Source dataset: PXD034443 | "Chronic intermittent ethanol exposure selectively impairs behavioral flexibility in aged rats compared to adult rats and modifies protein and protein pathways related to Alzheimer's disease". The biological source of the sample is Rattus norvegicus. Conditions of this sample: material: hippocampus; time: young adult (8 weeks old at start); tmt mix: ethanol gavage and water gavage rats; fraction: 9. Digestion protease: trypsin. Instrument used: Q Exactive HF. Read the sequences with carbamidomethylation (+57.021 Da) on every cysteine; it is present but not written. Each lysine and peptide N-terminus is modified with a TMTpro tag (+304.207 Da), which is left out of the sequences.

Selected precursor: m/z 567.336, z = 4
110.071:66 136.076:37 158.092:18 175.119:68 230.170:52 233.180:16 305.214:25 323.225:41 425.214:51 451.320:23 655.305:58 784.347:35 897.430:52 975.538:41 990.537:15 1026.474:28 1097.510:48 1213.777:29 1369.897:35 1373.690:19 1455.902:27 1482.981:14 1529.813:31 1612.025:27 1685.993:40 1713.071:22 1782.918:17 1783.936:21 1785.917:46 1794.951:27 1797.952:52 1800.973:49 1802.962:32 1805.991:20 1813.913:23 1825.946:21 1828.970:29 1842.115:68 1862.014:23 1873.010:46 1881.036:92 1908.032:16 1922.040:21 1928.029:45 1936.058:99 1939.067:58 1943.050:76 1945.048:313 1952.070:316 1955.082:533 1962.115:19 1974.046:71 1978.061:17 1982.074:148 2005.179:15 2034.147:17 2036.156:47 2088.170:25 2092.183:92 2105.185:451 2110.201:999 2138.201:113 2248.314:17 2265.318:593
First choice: KKAEIETEYSR (confidence 90%)
Mods: only the fixed ones; Elemental formula: C82[13C]21H171N19[15N]6O30; Share of listed intensity explained: 11%; Bonds covered: 10 of 10; From protein: SLIT-ROBO Rho GTPase-activating protein 1 (Srgap1, F1M287); Taxon: Rattus norvegicus; Observed mass: 2265.315 Da; Order taken from the database: none
Ions assigned: 136.076 [immonium Y] | 158.092 [y1-NH3] | 175.119 [y1] | 305.214 [tag ion] | 425.214 [y3] | 655.305 [y5] | 784.347 [y6] | 897.430 [y7] | 1026.474 [y8] | 1097.510 [y9] | 1369.897 [b4] | 1482.981 [b5] | 1529.813 [y10] | 1612.025 [b6] | 1713.071 [b7] | 1842.115 [b8] | 2005.179 [b9]